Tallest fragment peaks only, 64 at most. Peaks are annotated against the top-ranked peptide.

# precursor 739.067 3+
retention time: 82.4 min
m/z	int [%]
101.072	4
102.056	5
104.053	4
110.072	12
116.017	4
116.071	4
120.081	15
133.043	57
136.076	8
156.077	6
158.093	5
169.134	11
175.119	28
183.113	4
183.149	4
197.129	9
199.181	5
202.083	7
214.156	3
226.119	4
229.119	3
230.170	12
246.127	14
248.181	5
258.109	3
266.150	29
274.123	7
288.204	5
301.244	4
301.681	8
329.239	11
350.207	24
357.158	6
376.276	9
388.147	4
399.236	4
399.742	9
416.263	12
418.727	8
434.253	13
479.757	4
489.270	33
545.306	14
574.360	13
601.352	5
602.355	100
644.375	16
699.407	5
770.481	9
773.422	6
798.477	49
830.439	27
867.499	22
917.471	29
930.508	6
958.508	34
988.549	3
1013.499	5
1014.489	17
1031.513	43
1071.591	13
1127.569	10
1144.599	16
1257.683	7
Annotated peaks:
175.119 y(1)
288.204 y(2)
416.263 y(3)
545.306 y(4)
644.375 y(5)
773.422 y(6)
830.439 y(7)
917.471 y(8)
1031.513 y(9)
1144.599 y(10)
1257.683 y(11)
329.239 b(1)
489.270 b(2)
602.355 b(3)
699.407 b(4)
798.477 b(5)
958.508 b(6)
1071.591 b(7)
158.093 y(1)-NH3
399.236 y(3)-NH3
1013.499 y(9)-H2O
1014.489 y(9)-NH3
1127.569 y(10)-NH3
301.244 a(1)
574.360 a(3)
770.481 a(5)
930.508 a(6)
169.134 internal PV-CO
197.129 internal PV
202.083 internal NS
229.119 internal EV
246.127 internal C[+57.0215]L-CO
258.109 internal EQ
274.123 internal C[+57.0215]L
357.158 internal PVC[+57.0215]
388.147 internal NSGE
101.072 immonium Q
102.056 immonium E
133.043 immonium C(cam)
230.170 cleaved tag
Peptide: [+229.1629]-VC[+57.0215]LPVC[+57.0215]LLNSGEVEQLR
How sure: confident
Not ruled out: none in contention
Modified residues: a TMT 6/10/11-plex tag on the N-terminus, carbamidomethylation on C2 and carbamidomethylation on C6
Elemental formula: C92[13C]4H164N25[15N]O29S2
Share of listed intensity explained: 76%
Cleavages seen: 16 of 16
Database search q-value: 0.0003
Measured neutral mass: 2214.179 Da

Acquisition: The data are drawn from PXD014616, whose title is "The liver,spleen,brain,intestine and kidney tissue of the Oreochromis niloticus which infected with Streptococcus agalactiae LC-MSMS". Source organism: Oreochromis niloticus niloticus. Sample details: fraction: 5. Digest: trypsin. Peptides were fragmented with HCD and the spectra were recorded on Q Exactive.